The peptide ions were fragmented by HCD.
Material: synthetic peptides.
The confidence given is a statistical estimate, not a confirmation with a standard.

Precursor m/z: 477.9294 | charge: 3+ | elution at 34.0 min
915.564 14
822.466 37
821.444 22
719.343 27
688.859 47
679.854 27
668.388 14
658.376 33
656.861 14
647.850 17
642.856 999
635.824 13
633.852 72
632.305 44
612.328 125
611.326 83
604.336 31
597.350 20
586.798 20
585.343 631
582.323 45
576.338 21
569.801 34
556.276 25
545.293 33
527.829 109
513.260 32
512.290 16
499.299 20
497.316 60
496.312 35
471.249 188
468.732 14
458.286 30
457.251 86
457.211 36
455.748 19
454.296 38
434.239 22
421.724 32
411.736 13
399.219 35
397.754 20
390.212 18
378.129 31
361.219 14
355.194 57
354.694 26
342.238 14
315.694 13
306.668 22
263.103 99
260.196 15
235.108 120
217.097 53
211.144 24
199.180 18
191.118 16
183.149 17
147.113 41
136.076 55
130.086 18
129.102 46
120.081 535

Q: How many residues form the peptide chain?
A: A total of 11 residues.

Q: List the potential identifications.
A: FDDFLIRHQIK 0.99

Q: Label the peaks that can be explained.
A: 120.081: imm. F, 129.102: y1-H2O, 130.086: y1-NH3, 147.113: y1, 235.108: a2, 260.196: y2, 263.103: b2, 378.129: b3, 397.754: y6²⁺, 454.296: y7²⁺, 527.829: y8²⁺, 576.338: y9-H2O²⁺, 585.343: y9²⁺, 586.798: b9²⁺, 633.852: y10-H2O²⁺, 642.856: y10²⁺

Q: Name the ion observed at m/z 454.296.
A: The peak at m/z 454.296 is y7²⁺: the last 7 residues (LIRHQIK), charge 2+.